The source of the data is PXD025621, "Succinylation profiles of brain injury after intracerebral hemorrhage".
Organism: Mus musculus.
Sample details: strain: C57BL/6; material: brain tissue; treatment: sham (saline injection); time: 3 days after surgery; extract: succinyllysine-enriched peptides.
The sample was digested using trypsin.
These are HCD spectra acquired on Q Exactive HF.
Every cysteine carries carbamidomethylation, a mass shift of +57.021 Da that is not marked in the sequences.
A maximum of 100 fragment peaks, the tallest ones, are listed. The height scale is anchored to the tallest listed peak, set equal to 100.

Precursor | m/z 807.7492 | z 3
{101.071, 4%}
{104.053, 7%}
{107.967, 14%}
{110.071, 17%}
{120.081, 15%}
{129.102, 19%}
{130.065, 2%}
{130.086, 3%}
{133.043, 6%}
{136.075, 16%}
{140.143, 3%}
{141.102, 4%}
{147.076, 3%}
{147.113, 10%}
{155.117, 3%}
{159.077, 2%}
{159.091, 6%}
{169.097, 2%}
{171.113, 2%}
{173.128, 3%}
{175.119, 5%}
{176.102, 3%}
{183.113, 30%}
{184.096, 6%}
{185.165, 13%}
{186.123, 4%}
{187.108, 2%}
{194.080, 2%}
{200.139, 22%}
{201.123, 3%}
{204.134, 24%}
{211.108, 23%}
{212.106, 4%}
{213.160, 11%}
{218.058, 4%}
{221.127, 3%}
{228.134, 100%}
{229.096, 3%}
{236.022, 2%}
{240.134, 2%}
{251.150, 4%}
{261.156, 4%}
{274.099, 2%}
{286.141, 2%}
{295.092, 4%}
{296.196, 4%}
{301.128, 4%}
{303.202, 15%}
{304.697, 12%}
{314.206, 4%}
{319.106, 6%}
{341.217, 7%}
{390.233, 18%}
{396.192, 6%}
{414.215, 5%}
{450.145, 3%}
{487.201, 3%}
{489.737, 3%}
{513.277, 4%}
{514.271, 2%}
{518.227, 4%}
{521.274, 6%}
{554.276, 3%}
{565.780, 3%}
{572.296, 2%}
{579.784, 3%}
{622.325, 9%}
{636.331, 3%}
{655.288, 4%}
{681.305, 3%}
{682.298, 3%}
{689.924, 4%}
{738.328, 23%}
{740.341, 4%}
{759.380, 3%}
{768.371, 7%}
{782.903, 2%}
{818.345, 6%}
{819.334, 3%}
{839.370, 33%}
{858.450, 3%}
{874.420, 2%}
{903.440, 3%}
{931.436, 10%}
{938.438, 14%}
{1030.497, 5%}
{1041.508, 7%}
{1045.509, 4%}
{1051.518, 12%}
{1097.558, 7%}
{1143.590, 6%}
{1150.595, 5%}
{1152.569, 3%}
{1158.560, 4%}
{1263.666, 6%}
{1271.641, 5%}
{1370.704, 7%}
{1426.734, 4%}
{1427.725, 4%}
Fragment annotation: 147.113 (y1), 204.134 (y2), 303.202 (y3), 390.233 (y4), 521.274 (y5), 681.305 (y6), 738.328 (y7), 839.370 (y8), 938.438 (y9), 1051.518 (y10), 1150.595 (y11), 1263.666 (y12), 1426.734 (y13), 1097.558 (y20²⁺), 228.134 (b2), 341.217 (b3), 858.450 (b8), 1158.560 (b10), 579.784 (b10²⁺), 1271.641 (b11), 636.331 (b11²⁺), 1370.704 (b12), 129.102 (y1-H2O), 130.086 (y1-NH3), 186.123 (y2-H2O), 187.108 (y2-NH3), 211.108 (b2-NH3), 489.737 (b9-NH3²⁺), 200.139 (a2), 159.077 (internal TG), 171.113 (internal LG), 173.128 (internal VT-CO), 183.113 (internal VT-H2O), 185.165 (internal LV-CO), 201.123 (internal VT), 213.160 (internal LV), 218.058 (internal GC), 251.150 (internal LH), 286.141 (internal LGD), 296.196 (internal LVT-H2O), 301.128 (internal HY), 314.206 (internal LVT), 319.106 (internal TGC), 414.215 (internal LHY), 450.145 (internal TGCM), 104.053 (imm. M), 110.071 (imm. H), 133.043 (imm. C(cam)), 136.075 (imm. Y)
Suggested sequence: LNLGDTMLHYLVLVTGCMSVGK, probability 0.99
Mods: only the fixed ones; Molecular formula: C106H177N27O31S3; Theoretical neutral mass: 2420.2266 Da; Mass error: -0.3 ppm; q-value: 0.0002; From protein: Synaptojanin-1 (Synj1, Q8CHC4); Residues: 68-89; Neutral mass: 2420.226 Da